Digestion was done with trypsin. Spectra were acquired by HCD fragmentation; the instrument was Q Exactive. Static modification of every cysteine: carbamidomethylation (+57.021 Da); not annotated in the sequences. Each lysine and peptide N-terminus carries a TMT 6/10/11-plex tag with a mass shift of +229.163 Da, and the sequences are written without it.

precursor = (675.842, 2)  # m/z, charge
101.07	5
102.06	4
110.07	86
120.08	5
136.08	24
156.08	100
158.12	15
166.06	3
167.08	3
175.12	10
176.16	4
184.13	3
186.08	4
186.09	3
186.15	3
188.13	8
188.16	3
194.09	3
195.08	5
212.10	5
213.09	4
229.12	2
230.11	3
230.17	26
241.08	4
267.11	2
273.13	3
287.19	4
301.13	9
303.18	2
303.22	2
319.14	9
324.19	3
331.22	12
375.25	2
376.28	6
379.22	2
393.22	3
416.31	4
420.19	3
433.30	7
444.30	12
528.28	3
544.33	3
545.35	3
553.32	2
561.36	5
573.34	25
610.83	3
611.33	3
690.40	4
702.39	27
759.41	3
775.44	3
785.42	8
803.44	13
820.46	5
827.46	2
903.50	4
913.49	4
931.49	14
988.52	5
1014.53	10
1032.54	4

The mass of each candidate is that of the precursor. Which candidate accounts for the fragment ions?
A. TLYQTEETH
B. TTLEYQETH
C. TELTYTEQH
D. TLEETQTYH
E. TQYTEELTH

It is D, TLEETQTYH.

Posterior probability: 99%
Interpreted peaks:
156.08  y1
110.07  Imm-H
702.39  b4
230.17  whole tag
573.34  b3
136.08  Imm-Y
931.49  b6
803.44  b5
444.30  b2
331.22  b1
1014.53  b7-H2O
301.13  y2-H2O
319.14  y2
785.42  b5-H2O
101.07  Imm-Q
212.10  TQ-H2O internal
102.06  Imm-E
913.49  b6-H2O
416.31  a2
1032.54  b7
903.50  a6
545.35  a3
230.11  TQ internal
775.44  a5
420.19  y3
303.22  a1